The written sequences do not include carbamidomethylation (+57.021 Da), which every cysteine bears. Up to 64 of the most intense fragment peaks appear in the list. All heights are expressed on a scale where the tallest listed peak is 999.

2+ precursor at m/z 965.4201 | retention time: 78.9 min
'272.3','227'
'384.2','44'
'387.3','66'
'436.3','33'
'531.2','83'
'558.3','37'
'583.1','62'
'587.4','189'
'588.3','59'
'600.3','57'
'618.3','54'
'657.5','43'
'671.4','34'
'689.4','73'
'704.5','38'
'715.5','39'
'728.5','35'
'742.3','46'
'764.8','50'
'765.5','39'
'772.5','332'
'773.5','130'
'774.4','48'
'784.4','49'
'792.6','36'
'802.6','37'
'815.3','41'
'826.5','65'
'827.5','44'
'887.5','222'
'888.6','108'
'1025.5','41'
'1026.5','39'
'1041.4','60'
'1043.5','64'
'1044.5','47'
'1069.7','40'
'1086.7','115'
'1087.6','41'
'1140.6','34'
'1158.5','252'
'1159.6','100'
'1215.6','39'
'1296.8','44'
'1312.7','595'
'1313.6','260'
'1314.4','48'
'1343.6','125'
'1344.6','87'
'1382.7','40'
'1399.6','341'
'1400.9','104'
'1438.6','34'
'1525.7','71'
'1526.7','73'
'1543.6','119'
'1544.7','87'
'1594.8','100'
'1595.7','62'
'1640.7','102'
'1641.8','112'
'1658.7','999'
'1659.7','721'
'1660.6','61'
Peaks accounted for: 272.3: y2, 387.3: y3, 587.4: y5, 715.5: y6, 772.5: y7, 887.5: y8, 1086.7: y10, 1312.7: y12, 1399.6: y13, 384.2: b3, 531.2: b4, 618.3: b5, 1043.5: b9, 1158.5: b10, 1343.6: b12, 1543.6: b14, 1658.7: b15, 1382.7: y13-NH3, 600.3: b5-H2O, 826.5: b7-H2O, 1025.5: b9-H2O, 1140.6: b10-H2O, 1525.7: b14-H2O, 1526.7: b14-NH3, 1640.7: b15-H2O, 1641.8: b15-NH3, 588.3: y5 13C, 773.5: y7 13C, 827.5: b7-H2O 13C, 888.6: y8 13C, 1044.5: b9 13C, 1087.6: y10 13C, 1159.6: b10 13C, 1313.6: y12 13C, 1344.6: b12 13C, 1544.7: b14 13C, 1659.7: b15 13C
Putative IDs:
1. YGYM[Oxidation]SPEQADGQSIDPR (prob. 99%)
PTMs: oxidation on M4
Molecular formula: C81H120N22O31S
Share of listed intensity explained: 82%
Taxon: Bdellovibrio bacteriovorus
Residues the ladder does not order: Y1-Y3, P6-E7, Q8-A9, S13-I14, P16-R17

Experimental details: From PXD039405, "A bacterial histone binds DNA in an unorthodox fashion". Sample conditions: organism: Bdellovibrio bacteriovorus; material: cells; extract: sucrose gradient top fraction (soluble cytosolic proteins); method: LTQ Orbitrap Velos, CID, 120 min stepped gradient. For digestion, trypsin was used. Precursors were fragmented using CID. MS2 resolution: low (0.5 m/z tolerance).